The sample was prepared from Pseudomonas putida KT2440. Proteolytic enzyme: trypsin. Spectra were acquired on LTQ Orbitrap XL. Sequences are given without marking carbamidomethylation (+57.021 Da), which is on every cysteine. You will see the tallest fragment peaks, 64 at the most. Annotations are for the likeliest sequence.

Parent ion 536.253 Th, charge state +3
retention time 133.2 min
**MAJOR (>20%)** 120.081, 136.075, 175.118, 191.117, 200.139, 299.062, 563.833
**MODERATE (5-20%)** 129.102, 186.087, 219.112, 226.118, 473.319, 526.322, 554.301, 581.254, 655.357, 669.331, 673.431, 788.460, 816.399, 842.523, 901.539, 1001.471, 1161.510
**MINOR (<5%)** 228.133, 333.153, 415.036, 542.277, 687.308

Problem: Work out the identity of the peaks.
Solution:
- 120.08: Imm-F
- 191.12: a2
- 200.14: internal-NL-CO
- 175.12: y1
- 1001.47: y8
- 816.40: y6
- 219.11: b2
- 669.33: y5
- 186.09: internal-AN
- 581.25: y9(2+)
- 1161.51: y9
- 554.30: y4
- 333.15: b3
- 228.13: internal-NL

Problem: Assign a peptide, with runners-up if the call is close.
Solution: FANLCGQFDEHLR, 0.99

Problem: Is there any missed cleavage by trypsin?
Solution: Zero missed sites.

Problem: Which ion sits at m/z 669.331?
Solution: The m/z 669.331 peak is y5, meaning the last 5 residues (DEHLR), charge 1+.